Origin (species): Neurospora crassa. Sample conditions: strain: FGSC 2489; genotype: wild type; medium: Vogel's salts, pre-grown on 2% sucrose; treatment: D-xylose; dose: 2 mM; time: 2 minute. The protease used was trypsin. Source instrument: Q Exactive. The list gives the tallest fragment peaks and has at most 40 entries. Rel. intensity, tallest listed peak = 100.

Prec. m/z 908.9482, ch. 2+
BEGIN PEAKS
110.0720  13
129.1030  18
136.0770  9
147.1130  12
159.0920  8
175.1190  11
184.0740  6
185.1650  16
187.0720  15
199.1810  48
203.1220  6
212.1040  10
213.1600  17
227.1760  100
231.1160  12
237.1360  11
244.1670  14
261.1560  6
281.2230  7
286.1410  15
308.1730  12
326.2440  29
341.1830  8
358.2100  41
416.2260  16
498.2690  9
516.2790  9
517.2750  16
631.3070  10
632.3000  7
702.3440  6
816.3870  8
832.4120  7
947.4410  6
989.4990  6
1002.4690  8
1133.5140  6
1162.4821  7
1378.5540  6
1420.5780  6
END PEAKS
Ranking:
1. ILVLSEC[+57.0215]WNADGTPNK [high]
Modified residues: carbamidomethylation on C7
Chemical formula: C79H125N21O26S
Mass error: -0.4 ppm
Intensity explained: 66%
Cleavages seen: 10 of 15
Protein match: Glutamine synthetase (gln-1, Q86ZF9)
Location: 96-111
Peptide ends: one end was not made by the enzyme
Order not shown by the fragments: L4-C7, G12-T13
Ions assigned:
BEGIN PEAKS
110.0720  13 "?"
129.1030  18 "y1-H2O"
136.0770  9 "?"
147.1130  12 "y1"
159.0920  8 "Imm-W"
175.1190  11 "?"
184.0740  6 "?"
185.1650  16 "internal LV-CO"
187.0720  15 "internal AD"
199.1810  48 "a2"
203.1220  6 "?"
212.1040  10 "internal PN"
213.1600  17 "internal LV"
227.1760  100 "b2"
231.1160  12 "?"
237.1360  11 "?"
244.1670  14 "?"
261.1560  6 "y2"
281.2230  7 "?"
286.1410  15 "?"
308.1730  12 "?"
326.2440  29 "b3"
341.1830  8 "y3-NH3"
358.2100  41 "y3"
416.2260  16 "?"
498.2690  9 "y5-H2O"
516.2790  9 "y5"
517.2750  16 "?"
631.3070  10 "y6"
632.3000  7 "?"
702.3440  6 "y7"
816.3870  8 "y8"
832.4120  7 "?"
947.4410  6 "?"
989.4990  6 "?"
1002.4690  8 "y9"
1133.5140  6 "?"
1162.4821  7 "?"
1378.5540  6 "?"
1420.5780  6 "?"
END PEAKS